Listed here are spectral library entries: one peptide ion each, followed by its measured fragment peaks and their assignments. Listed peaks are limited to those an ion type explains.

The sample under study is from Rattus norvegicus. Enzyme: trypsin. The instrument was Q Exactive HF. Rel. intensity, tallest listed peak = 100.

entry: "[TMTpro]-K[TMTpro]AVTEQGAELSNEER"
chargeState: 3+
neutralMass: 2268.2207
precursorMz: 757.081
m_z: [175.119,304.161,305.214,369.262,634.279,747.364,761.939,808.553,876.406,907.621,947.443,1004.464,1008.670,1132.524,1137.712,1261.565,1265.770,1322.793,1362.610,1393.832,1461.681,1532.719]
i: [84,45,58,16,26,45,69,44,26,56,21,83,23,58,52,27,49,33,100,46,37,69]
annotation: ["y1","y2","intact tag","b1^2","y5","y6","b9^2","b2","y7","b3","y8","y9","b4","y10","b5","y11","b6","b7","y12","b8","y13","y14"]
ID confidence: near certain

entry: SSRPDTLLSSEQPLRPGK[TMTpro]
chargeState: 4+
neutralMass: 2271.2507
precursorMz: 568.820
m_z: [147.076,175.071,189.087,217.082,331.172,367.245,543.252,605.394,616.304,626.289,644.299,729.388,739.373,757.383,761.495,842.472,870.467,874.578,929.502,939.487,954.604,957.498,971.631,1026.521,1082.663,1099.690,1210.718,1228.732,1298.738,1315.765,1384.779,1402.796,1497.868,1515.880]
i: [4,3,3,4,7,4,30,22,7,20,63,48,10,100,5,17,26,5,4,7,5,8,96,5,15,36,5,24,3,41,11,96,5,22]
annotation: ["a2","b2","int(DT-CO)","int(DT)","b3","int(PLR)","b5","y3","a6","b6-H2O","b6","a7","b7-H2O","b7","y4","a8","b8","y5","a9","b9-H2O","y6-NH3","b9","y6","b10-H2O","y7-NH3","y7","y8-H2O","y8","y9-NH3","y9","y10-H2O","y10","y11-H2O","y11"]
ID confidence: near certain